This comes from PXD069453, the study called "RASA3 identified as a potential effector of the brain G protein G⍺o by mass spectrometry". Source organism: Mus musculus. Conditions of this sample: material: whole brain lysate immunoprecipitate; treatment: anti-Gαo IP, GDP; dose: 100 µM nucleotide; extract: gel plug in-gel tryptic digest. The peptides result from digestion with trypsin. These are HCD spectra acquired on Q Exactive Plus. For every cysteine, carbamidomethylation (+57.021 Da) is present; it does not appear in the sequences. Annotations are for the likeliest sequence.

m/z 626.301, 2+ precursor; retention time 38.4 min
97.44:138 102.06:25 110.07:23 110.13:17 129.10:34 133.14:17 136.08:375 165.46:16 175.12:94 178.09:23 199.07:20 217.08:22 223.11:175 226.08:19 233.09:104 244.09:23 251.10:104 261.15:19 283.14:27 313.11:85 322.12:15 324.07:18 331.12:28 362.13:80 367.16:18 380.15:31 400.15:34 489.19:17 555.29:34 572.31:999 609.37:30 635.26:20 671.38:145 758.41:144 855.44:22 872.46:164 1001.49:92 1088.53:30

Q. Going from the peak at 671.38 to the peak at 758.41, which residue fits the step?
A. Spacing 87.03 -> serine (S), residue mass 87.03.

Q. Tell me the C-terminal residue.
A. That is arginine (R).

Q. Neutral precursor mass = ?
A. Mass (neutral) 1250.587 Da, computed as (m/z − 1.00728) × 2.

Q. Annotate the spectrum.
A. y1 (175.12), y5 (572.31), y6 (671.38), y7 (758.41), y8 (872.46), y9 (1001.49), y10 (1088.53), b2 (251.10), b3 (380.15), y5-NH3 (555.29), y8-NH3 (855.44), b2-H2O (233.09), b3-H2O (362.13), a2 (223.11), internal-SE-H2O (199.07), internal-SE (217.08), internal-EN-H2O (226.08), internal-EN (244.09), internal-SEN-H2O (313.11), internal-SEN (331.12), E immonium (102.06), Y immonium (136.08)

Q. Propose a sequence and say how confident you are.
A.
- YSENSVPATQR	99%

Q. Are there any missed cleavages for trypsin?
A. None present.